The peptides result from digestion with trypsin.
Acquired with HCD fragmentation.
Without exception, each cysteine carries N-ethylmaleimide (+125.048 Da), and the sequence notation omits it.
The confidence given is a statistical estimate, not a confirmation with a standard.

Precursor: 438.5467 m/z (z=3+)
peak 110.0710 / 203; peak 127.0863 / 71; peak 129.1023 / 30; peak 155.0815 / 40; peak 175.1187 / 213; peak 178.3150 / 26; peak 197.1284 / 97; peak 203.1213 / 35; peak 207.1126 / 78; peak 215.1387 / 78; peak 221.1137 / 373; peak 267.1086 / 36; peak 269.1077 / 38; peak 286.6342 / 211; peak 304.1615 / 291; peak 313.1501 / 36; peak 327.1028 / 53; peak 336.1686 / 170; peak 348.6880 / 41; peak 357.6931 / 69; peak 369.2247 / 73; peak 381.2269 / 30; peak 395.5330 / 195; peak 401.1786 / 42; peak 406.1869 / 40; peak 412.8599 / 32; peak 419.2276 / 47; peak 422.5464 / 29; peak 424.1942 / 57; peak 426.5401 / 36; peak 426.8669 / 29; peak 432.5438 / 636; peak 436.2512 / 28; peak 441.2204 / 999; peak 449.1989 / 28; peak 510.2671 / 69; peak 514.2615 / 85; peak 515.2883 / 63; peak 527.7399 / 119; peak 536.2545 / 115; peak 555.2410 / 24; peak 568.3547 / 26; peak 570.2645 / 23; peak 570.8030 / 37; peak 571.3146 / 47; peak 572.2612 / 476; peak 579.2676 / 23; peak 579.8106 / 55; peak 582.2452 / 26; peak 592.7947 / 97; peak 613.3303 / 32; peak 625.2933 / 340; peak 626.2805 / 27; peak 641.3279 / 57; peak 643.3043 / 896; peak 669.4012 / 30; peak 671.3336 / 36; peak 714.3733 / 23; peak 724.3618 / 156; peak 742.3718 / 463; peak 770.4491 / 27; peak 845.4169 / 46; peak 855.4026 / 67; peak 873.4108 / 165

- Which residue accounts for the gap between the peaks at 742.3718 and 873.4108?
  The spacing of 131.0390 matches methionine (M), whose residue mass is 131.0405.

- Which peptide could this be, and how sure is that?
  EIREDVMHER (confidence 99%)

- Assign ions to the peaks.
  110.0710 → immonium H
175.1187 → y1
215.1387 → a2
221.1137 → y3(2+)
267.1086 → int(HE)
269.1077 → int(MH)
286.6342 → y4(2+)
304.1615 → y2
313.1501 → b5-H2O(2+)
336.1686 → y5(2+)
381.2269 → b3-H2O
395.5330 → y9(3+)
401.1786 → int(RED)
424.1942 → y3-NH3
432.5438 → precursor-H2O(3+)
441.2204 → y3
449.1989 → y7-H2O(2+)
510.2671 → b4-H2O
514.2615 → int(IRED)
527.7399 → y8-NH3(2+)
536.2545 → y8(2+)
570.2645 → b9(2+)
572.2612 → y4
592.7947 → y9(2+)
625.2933 → b5-H2O
626.2805 → b5-NH3
643.3043 → b5
671.3336 → y5
714.3733 → a6
724.3618 → b6-H2O
742.3718 → b6
845.4169 → a7
855.4026 → b7-H2O
873.4108 → b7